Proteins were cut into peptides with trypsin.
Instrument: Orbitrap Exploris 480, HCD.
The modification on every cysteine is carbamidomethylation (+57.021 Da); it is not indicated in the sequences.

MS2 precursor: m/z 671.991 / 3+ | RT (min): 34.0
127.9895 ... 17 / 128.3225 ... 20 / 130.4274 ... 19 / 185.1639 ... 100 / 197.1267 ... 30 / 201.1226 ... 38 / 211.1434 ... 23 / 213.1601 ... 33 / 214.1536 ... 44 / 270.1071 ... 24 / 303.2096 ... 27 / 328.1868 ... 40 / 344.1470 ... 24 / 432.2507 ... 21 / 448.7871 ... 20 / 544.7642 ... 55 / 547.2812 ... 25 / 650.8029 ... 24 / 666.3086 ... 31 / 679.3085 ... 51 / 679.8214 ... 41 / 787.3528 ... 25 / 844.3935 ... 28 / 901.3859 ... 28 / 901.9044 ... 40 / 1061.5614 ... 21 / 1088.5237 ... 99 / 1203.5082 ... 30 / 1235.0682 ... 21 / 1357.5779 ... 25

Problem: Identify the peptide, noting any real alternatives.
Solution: IVDIDTGPDPDDTLDEKR, probability 0.99

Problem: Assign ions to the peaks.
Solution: 185.1639 (a2); 213.1601 (b2); 270.1071 (internal GPD); 303.2096 (y2); 328.1868 (b3); 344.1470 (internal DID); 432.2507 (y3); 544.7642 (y9^2+); 547.2812 (y4); 650.8029 (y11^2+); 666.3086 (parent-NH3^3+); 679.3085 (y12^2+); 787.3528 (y14^2+); 1088.5237 (y9)

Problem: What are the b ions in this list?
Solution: b2 and b3.